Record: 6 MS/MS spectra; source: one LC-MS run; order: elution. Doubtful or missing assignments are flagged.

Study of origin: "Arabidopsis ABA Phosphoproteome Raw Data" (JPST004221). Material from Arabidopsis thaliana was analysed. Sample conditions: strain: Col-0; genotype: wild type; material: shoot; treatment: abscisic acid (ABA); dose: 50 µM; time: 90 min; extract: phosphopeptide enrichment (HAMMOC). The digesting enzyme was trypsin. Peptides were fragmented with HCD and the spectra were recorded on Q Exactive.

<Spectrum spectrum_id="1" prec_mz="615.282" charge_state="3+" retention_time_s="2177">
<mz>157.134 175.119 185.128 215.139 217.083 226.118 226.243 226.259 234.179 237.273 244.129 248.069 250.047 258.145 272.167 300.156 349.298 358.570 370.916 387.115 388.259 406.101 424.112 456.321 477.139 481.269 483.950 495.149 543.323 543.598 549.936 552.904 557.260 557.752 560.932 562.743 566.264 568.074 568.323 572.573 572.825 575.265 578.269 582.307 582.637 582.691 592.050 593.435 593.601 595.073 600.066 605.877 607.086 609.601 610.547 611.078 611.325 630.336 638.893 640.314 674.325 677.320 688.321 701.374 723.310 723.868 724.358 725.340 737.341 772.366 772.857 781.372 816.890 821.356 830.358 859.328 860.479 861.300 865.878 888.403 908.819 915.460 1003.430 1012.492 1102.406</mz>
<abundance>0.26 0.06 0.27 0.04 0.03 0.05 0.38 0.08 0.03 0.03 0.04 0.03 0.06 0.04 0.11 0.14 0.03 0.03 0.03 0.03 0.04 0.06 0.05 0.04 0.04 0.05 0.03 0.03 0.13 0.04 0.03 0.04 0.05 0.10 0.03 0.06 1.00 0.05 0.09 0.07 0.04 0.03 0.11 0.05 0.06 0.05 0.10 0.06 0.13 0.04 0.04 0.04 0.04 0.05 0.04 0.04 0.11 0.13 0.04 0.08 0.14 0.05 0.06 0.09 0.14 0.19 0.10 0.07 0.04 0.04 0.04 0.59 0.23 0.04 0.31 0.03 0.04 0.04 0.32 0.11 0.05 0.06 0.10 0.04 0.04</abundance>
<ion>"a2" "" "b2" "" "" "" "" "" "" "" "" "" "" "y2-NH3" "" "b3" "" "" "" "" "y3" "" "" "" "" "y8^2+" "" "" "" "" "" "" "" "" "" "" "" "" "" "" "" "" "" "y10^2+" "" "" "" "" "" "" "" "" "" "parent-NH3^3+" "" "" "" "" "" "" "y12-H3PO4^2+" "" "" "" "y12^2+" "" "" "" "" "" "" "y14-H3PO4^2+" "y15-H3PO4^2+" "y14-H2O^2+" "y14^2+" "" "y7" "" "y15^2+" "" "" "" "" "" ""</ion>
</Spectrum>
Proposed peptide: IADVS[Phospho]DSDTSQKELQK
Est. probability: 80%
Other candidates: IADVSDS[Phospho]DTSQKELQK (15%)

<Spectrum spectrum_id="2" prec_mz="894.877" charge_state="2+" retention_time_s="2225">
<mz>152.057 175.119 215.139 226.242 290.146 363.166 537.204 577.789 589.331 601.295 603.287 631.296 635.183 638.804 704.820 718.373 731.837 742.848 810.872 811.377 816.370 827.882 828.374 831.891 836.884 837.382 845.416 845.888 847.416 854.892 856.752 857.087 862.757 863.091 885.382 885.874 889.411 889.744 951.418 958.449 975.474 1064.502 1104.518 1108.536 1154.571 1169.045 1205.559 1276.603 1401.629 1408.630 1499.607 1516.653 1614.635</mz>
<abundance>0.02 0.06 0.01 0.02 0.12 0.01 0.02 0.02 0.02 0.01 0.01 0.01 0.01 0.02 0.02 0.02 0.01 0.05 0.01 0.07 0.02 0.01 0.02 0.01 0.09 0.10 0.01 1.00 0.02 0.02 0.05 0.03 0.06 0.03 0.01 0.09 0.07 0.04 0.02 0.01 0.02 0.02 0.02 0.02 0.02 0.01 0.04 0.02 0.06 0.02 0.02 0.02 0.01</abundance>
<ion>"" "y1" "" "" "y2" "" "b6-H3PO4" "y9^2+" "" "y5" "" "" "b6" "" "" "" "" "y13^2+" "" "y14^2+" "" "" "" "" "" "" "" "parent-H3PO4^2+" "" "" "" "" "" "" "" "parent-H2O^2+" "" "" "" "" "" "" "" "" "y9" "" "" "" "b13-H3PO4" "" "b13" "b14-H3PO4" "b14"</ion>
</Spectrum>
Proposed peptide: S[Phospho]HGTGDNWPRPVDDR
Est. probability: 90%

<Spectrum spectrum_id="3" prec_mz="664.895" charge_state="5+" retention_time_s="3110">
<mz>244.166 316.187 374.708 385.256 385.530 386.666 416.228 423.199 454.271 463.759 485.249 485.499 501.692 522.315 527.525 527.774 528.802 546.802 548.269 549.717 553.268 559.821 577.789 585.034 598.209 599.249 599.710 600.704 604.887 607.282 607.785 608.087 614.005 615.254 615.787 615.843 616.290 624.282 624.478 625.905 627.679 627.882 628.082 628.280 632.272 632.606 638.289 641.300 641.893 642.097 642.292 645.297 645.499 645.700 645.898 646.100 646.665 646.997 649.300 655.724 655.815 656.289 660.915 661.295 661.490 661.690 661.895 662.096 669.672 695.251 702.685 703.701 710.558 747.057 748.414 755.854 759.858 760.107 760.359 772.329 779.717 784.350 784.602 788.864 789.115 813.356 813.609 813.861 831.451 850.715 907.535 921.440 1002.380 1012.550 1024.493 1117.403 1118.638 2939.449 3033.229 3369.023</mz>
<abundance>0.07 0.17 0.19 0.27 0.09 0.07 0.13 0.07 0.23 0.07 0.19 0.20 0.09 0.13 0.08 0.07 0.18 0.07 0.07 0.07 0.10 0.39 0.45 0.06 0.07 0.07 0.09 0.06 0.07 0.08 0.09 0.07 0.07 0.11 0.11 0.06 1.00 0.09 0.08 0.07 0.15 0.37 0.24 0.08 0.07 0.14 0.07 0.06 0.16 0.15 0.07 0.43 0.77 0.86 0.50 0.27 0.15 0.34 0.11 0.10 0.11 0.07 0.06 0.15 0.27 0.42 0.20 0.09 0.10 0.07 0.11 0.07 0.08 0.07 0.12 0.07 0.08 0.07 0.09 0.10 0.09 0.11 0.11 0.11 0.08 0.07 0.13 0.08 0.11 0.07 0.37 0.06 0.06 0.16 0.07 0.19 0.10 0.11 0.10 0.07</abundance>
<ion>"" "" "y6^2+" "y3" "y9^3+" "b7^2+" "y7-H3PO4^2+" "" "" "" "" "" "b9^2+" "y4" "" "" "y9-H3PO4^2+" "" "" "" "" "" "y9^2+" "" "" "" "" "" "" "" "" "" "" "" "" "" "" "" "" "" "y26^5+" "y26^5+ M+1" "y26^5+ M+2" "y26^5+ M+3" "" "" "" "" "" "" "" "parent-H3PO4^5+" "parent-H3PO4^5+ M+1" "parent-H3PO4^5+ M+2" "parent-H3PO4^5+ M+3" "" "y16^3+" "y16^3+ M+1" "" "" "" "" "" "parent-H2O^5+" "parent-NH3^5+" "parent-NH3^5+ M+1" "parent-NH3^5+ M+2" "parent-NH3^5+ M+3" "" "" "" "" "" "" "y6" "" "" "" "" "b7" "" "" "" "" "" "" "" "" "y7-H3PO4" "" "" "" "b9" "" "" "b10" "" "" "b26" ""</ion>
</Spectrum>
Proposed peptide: ADQRGDEDDDVS[Phospho]PRPFGTQPKT[Phospho]PEHPLR
Est. probability: 85%
Other candidates: ADQRGDEDDDVSPRPFGT[Phospho]QPKT[Phospho]PEHPLR (5%)

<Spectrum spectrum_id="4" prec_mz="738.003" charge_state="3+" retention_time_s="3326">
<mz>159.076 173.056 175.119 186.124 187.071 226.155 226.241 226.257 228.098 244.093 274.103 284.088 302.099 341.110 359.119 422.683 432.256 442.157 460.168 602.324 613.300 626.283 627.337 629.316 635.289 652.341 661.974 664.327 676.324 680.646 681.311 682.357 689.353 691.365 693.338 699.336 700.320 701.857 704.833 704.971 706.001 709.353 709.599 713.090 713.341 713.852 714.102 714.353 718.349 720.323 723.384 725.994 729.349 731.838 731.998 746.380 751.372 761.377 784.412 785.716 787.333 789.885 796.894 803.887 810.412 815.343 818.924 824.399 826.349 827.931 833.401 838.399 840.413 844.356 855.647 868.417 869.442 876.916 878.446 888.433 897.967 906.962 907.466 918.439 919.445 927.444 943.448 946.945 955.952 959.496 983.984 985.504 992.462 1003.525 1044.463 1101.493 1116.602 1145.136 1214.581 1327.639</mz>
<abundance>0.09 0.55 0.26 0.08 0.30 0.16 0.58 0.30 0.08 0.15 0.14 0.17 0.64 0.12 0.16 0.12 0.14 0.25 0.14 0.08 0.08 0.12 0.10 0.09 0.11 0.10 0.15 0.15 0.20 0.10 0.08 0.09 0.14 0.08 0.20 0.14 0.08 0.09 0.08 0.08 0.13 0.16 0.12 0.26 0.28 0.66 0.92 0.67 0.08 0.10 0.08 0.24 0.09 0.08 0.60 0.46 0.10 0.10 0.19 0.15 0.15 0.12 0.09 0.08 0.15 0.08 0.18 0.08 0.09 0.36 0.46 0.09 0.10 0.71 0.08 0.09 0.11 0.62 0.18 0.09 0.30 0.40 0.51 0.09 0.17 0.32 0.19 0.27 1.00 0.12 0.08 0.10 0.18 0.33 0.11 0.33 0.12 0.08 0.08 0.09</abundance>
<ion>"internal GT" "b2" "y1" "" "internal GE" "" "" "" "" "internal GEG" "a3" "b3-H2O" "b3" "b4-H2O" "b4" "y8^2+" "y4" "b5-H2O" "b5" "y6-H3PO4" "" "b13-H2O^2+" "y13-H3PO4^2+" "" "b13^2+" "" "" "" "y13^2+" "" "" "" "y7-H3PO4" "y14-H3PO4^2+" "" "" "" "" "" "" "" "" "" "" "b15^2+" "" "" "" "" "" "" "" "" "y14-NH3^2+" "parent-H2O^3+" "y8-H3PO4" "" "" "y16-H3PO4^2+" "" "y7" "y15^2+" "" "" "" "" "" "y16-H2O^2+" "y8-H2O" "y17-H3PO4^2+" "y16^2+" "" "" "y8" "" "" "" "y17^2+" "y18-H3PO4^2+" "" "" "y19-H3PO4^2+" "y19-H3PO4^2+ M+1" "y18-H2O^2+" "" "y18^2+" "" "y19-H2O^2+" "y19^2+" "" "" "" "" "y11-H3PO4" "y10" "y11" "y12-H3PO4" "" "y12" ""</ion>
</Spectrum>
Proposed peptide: DGEGTSSVQHIGTVGSTS[Phospho]GSLR
Est. probability: 80%
Other candidates: DGEGTSSVQHIGTVGST[Phospho]SGSLR (15%)

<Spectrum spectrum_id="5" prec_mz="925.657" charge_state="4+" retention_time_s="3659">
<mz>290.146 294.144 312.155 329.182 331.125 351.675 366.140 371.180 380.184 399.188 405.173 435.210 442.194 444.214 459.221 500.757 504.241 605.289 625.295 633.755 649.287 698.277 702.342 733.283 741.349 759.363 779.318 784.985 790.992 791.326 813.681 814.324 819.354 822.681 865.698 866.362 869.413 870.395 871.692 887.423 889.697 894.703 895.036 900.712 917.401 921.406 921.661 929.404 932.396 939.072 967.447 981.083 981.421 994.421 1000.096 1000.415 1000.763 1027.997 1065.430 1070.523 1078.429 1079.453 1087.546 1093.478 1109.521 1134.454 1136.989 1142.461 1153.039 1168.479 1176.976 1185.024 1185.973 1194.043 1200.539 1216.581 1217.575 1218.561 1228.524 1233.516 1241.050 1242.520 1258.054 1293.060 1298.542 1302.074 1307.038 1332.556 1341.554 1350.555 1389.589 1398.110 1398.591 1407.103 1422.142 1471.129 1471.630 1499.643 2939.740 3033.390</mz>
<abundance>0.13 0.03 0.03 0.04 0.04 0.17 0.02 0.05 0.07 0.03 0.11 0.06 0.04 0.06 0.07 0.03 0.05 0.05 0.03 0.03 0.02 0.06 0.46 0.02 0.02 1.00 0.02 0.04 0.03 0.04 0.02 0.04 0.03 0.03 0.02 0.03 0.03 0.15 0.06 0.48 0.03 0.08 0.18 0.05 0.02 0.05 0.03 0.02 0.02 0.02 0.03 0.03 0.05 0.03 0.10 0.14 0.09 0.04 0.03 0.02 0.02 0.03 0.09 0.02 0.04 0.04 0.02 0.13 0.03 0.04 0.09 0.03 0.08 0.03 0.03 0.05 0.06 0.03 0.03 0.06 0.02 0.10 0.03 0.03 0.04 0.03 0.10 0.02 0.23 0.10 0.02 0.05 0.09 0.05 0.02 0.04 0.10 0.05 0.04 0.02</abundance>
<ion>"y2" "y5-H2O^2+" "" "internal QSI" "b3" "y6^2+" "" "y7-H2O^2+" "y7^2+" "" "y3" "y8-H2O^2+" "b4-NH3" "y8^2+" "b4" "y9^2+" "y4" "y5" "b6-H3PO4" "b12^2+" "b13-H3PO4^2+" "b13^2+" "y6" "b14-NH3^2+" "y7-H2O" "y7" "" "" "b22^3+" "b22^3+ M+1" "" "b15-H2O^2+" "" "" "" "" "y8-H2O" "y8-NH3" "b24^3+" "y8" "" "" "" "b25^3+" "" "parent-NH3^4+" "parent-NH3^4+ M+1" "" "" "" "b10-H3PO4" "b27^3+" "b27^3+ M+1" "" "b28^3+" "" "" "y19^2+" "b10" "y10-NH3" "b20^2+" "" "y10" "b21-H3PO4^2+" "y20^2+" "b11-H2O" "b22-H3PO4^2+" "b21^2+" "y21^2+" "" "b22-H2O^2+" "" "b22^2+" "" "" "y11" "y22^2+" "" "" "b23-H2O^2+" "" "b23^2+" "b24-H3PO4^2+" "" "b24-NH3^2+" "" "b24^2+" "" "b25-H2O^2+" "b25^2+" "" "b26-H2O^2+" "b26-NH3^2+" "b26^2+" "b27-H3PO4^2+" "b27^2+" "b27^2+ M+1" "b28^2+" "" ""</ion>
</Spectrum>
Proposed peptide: SENKPS[Phospho]PSSASNESYTSNHAQSIESLQGPTVDDR
Est. probability: 75%
Other candidates: SENKPSPS[Phospho]SASNESYTSNHAQSIESLQGPTVDDR (15%); SENKPSPSS[Phospho]ASNESYTSNHAQSIESLQGPTVDDR (10%)

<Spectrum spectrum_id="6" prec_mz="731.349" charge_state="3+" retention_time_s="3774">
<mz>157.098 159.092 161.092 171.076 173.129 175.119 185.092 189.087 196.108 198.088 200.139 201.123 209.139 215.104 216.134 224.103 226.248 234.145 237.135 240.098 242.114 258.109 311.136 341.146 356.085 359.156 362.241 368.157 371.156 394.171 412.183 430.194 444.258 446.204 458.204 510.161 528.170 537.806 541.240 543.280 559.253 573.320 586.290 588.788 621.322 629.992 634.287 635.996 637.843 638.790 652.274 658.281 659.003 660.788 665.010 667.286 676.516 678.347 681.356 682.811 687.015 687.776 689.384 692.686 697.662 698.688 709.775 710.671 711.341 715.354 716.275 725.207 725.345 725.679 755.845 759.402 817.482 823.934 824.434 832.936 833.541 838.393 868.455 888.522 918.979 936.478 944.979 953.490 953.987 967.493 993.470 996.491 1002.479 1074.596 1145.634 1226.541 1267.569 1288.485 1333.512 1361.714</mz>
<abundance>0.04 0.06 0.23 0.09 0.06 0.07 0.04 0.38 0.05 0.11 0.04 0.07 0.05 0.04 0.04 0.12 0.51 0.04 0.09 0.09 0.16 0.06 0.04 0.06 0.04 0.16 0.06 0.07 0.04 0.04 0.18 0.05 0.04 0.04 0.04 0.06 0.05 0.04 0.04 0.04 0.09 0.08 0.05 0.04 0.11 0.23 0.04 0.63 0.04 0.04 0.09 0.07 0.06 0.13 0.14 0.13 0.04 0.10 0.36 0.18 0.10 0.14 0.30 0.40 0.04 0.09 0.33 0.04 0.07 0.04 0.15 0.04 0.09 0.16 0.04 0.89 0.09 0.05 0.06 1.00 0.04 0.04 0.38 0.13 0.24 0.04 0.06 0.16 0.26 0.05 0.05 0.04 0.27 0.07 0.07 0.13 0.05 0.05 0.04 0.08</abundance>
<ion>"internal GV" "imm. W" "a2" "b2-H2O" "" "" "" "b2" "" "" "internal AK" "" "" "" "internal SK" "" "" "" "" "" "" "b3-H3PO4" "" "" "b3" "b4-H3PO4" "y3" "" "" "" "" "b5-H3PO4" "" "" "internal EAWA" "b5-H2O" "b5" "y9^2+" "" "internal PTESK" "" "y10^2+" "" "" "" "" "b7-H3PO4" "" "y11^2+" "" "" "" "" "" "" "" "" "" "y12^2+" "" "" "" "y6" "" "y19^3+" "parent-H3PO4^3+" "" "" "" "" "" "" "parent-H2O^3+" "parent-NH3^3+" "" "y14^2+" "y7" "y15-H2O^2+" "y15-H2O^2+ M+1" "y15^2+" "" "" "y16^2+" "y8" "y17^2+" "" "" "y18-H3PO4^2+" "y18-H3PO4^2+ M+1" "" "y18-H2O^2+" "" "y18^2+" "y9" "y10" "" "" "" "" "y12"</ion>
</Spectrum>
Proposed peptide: TSS[Phospho]TAFGVSEAWAKPTESKK
Est. probability: 98%